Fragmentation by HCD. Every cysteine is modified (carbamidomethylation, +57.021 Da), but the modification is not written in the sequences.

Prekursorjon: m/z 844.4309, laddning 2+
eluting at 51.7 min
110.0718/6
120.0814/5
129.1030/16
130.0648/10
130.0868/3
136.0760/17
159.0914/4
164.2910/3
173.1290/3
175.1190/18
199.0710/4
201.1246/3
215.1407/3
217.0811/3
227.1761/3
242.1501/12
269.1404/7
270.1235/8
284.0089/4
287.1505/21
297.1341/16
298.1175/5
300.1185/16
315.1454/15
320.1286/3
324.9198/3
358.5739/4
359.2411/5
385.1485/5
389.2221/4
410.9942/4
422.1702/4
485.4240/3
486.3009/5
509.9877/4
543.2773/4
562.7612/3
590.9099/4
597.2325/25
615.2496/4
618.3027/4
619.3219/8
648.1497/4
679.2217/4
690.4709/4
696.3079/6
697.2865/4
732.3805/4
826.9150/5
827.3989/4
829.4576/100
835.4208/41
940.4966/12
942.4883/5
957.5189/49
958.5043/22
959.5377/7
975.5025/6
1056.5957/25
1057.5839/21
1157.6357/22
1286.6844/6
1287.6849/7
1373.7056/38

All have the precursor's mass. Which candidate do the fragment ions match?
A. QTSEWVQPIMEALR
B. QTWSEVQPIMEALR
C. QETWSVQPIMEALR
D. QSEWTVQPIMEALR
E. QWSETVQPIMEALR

Choose E, QWSETVQPIMEALR.

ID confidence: very high
Fragment matches:
175.1190	y1
359.2411	y3
619.3219	y5
829.4576	y7
957.5189	y8
1056.5957	y9
1157.6357	y10
1286.6844	y11
1373.7056	y12
315.1454	b2
940.4966	y8-NH3
297.1341	b2-H2O
298.1175	b2-NH3
385.1485	b3-NH3
615.2496	b5-NH3
287.1505	a2
835.4208	precursor-H2O^2
173.1290	int(TV-CO)
199.0710	int(SE-H2O)
201.1246	int(TV)
217.0811	int(SE)
159.0914	imm. W
1287.6849	y11+i